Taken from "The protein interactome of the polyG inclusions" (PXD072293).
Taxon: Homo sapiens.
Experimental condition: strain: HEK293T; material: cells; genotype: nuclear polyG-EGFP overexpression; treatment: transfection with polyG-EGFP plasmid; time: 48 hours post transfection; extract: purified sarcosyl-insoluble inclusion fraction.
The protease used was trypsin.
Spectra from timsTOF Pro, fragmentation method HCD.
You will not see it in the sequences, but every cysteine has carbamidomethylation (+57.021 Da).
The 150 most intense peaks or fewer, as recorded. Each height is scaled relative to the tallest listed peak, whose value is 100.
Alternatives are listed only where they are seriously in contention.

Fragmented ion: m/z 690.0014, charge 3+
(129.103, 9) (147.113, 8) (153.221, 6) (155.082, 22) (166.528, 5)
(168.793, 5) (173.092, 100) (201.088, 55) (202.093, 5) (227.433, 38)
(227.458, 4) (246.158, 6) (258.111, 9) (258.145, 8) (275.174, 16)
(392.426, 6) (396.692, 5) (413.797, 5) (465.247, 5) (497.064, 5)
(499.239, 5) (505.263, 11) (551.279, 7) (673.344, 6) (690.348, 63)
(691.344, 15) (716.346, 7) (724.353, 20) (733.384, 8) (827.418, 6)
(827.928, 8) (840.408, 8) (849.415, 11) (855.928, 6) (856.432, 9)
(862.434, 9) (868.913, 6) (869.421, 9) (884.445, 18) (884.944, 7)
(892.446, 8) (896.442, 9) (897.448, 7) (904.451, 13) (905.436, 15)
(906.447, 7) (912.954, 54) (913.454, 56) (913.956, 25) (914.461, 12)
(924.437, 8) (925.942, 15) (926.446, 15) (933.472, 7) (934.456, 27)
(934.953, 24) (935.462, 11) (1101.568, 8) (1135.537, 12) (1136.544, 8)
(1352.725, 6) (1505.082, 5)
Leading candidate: unassigned